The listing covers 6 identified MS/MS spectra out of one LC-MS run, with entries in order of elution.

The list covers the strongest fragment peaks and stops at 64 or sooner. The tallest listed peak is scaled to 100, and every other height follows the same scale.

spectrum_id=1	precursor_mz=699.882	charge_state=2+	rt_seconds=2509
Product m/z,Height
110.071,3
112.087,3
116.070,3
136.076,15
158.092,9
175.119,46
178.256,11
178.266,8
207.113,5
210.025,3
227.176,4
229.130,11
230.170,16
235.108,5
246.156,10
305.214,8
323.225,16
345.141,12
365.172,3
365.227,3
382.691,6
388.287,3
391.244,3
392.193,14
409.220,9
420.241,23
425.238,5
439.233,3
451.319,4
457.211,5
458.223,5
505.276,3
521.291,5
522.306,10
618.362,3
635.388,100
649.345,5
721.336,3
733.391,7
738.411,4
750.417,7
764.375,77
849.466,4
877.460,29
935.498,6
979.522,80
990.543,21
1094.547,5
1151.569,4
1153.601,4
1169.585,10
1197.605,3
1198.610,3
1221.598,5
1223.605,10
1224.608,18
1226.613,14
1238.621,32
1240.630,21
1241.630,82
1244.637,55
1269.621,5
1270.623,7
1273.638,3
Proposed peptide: [+304.2071]-DTQDILYAR - near certain, 99%
Chemical formula: C55[13C]7H100N14[15N]2O20; Monoisotopic mass: 1397.7475 Da; Stretches of unproven order: none
Fragment assignments:
175.119  y1
246.156  y2
409.220  y3
522.306  y4
635.388  y5
750.417  y6
979.522  y8
420.241  b1
521.291  b2
649.345  b3
764.375  b4
877.460  b5
990.543  b6
1153.601  b7
158.092  y1-NH3
229.130  y2-NH3
392.193  y3-NH3
505.276  y4-NH3
618.362  y5-NH3
733.391  y6-NH3
849.466  a5
207.113  internal-YA-CO
227.176  internal-IL
235.108  internal-YA
345.141  internal-TQD
458.223  internal-TQDI
112.087  Imm-R-NH3
136.076  Imm-Y
305.214  whole tag

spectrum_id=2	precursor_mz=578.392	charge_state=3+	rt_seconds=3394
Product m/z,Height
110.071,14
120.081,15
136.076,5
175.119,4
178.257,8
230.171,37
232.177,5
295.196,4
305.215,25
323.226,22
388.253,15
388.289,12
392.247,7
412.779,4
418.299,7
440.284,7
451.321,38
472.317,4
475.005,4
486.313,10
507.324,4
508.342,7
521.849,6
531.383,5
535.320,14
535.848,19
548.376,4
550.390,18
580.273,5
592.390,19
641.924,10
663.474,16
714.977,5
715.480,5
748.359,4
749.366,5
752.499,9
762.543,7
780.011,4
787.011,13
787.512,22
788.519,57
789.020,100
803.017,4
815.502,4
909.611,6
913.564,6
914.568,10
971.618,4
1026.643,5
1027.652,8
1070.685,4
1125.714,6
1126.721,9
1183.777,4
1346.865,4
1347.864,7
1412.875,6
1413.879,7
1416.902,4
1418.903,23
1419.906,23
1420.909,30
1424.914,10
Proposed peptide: [+304.2071]-SK[+304.2071]FVLVK[+304.2071] - near certain, 99%
Chemical formula: C64[13C]21H144N12[15N]6O18; Monoisotopic mass: 1732.1433 Da; Protein's organism: Mus musculus; Stretches of unproven order: none
Fragment assignments:
451.321  y1
550.390  y2
663.474  y3
762.543  y4
909.611  y5
392.247  b1
412.779  b2 2+
971.618  b3
486.313  b3 2+
1070.685  b4
535.848  b4 2+
1183.777  b5
592.390  b5 2+
641.924  b6 2+
120.081  Imm-F
305.215  whole tag

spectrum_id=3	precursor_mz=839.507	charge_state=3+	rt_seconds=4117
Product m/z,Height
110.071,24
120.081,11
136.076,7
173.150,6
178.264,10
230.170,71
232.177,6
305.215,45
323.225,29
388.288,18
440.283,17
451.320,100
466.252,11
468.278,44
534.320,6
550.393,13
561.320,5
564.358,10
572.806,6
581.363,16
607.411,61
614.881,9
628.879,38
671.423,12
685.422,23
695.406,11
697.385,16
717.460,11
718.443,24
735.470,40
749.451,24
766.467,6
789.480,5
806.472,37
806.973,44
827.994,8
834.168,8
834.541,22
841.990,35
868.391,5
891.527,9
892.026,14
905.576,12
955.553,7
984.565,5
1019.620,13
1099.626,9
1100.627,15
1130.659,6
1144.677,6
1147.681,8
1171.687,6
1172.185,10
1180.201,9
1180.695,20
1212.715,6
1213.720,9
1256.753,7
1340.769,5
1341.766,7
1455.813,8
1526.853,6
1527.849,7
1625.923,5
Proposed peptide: [+304.2071]-YINK[+304.2071]EIQNAVQGVK[+304.2071] - near certain, 99%
Chemical formula: C95[13C]21H193N23[15N]6O31; Monoisotopic mass: 2515.4944 Da; Protein's organism: Mus musculus; Stretches of unproven order: none
Fragment assignments:
451.320  y1
550.393  y2
607.411  y3
735.470  y4
834.541  y5
905.576  y6
1019.620  y7
1147.681  y8
468.278  b1
581.363  b2
695.406  b3
564.358  b4 2+
1256.753  b5
628.879  b5 2+
685.422  b6 2+
749.451  b7 2+
806.472  b8 2+
841.990  b9 2+
891.527  b10 2+
955.553  b11 2+
717.460  y4-H2O
718.443  y4-NH3
1130.659  y8-NH3
440.283  a1
789.480  internal-INK[+304.2071]E
136.076  Imm-Y
305.215  whole tag
806.973  b8 2+ M+1
892.026  b10 2+ M+1

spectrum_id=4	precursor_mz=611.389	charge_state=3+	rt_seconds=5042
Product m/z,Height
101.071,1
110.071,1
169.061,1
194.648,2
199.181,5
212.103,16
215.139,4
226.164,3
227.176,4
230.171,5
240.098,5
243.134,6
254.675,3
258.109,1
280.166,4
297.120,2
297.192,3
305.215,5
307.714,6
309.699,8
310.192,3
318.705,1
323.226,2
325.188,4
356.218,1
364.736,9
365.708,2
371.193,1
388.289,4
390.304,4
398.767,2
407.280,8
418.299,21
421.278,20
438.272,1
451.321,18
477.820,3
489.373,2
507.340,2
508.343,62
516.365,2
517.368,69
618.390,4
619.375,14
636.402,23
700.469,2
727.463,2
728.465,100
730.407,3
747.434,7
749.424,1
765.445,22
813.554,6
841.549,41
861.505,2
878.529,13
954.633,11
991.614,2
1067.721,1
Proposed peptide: [+304.2071]-IVPNILLEQGK[+304.2071] - near certain, 99%
Chemical formula: C72[13C]14H148N16[15N]4O22; Monoisotopic mass: 1831.1428 Da; Protein's organism: Mus musculus; Stretches of unproven order: P3-N4
Fragment assignments:
451.321  y1
226.164  y1 2+
508.343  y2
254.675  y2 2+
636.402  y3
318.705  y3 2+
765.445  y4
878.529  y5
991.614  y6
418.299  b1
517.368  b2
728.465  b4
841.549  b5
954.633  b6
1067.721  b7
618.390  y3-H2O
619.375  y3-NH3
310.192  y3-NH3 2+
747.434  y4-H2O
861.505  y5-NH3
390.304  a1
489.373  a2
700.469  a4
813.554  a5
199.181  internal-IL-CO
212.103  internal-PN
215.139  internal-LE-CO
227.176  internal-IL
240.098  internal-EQ-H2O
243.134  internal-LE
258.109  internal-EQ
325.188  internal-PNI
356.218  internal-LLE
371.193  internal-LEQ
438.272  internal-PNIL
101.071  Imm-Q
305.215  whole tag

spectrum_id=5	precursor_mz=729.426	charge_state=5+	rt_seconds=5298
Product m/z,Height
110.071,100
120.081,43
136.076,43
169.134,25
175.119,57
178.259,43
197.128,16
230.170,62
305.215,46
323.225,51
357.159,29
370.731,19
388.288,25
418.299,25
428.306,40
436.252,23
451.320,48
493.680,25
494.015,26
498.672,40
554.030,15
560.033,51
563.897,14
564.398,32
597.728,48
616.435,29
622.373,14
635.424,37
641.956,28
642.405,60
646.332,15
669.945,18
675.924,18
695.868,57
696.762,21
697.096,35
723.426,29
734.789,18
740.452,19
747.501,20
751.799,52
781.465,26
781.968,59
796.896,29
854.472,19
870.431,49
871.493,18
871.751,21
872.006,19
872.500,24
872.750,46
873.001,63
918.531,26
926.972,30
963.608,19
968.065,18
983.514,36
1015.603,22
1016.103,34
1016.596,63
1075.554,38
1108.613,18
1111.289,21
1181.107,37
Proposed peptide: [+304.2071]-K[+304.2071]LK[+304.2071]PNPSLLFSDVYQEMPAQLRR - near certain, 99%
Chemical formula: C147[13C]21H275N37[15N]6O43S; Monoisotopic mass: 3642.0901 Da; Protein's organism: Mus musculus; Stretches of unproven order: K1-K3, P4-N5, P6-S7, S11-D12, Y14-E16, P18-R22
Fragment assignments:
175.119  y1
740.452  y6
370.731  y6 2+
871.493  y7
436.252  y7 2+
646.332  y10 2+
695.868  y11 2+
796.896  y13 2+
870.431  y14 2+
926.972  y15 2+
983.514  y16 2+
1075.554  y18 2+
1181.107  y20 2+
641.956  b3 2+
428.306  b3 3+
747.501  b5 2+
498.672  b5 3+
560.033  b7 3+
597.728  b8 3+
635.424  b9 3+
751.799  b12 3+
723.426  y6-NH3
854.472  y7-NH3
120.081  Imm-F
136.076  Imm-Y
305.215  whole tag

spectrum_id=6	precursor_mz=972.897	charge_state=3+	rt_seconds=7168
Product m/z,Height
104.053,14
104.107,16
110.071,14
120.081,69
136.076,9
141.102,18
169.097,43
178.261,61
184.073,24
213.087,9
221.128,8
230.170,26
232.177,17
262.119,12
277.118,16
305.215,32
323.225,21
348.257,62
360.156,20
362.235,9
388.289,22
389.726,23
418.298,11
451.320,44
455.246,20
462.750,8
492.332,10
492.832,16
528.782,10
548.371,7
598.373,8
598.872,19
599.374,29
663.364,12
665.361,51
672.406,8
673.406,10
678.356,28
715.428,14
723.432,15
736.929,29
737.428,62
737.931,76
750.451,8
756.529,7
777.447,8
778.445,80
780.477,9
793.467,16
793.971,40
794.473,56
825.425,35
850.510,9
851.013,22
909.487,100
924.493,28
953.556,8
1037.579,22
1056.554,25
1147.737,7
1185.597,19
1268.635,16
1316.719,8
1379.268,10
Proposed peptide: [+304.2071]-GMGGAFVLVLYDEIK[+304.2071]K[+304.2071]YT - very likely, 90%
Chemical formula: C118[13C]21H221N23[15N]6O35S; Monoisotopic mass: 2915.6652 Da; Protein's organism: Mus musculus; Stretches of unproven order: M2-A5, V9-I14, K16-T18
Fragment assignments:
715.428  y3
1147.737  y4
362.235  b1
678.356  b5
825.425  b6
924.493  b7
1037.579  b8
104.053  Imm-M
120.081  Imm-F
136.076  Imm-Y
305.215  whole tag

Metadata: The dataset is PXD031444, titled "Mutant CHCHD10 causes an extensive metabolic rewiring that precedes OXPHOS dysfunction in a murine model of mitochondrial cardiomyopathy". This sample is of Mus musculus origin. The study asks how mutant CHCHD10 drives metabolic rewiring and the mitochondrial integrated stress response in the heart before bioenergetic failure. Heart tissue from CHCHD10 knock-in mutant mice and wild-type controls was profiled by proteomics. Peptides were produced with trypsin as the protease. How were the spectra acquired? On Orbitrap Fusion Lumos, using HCD.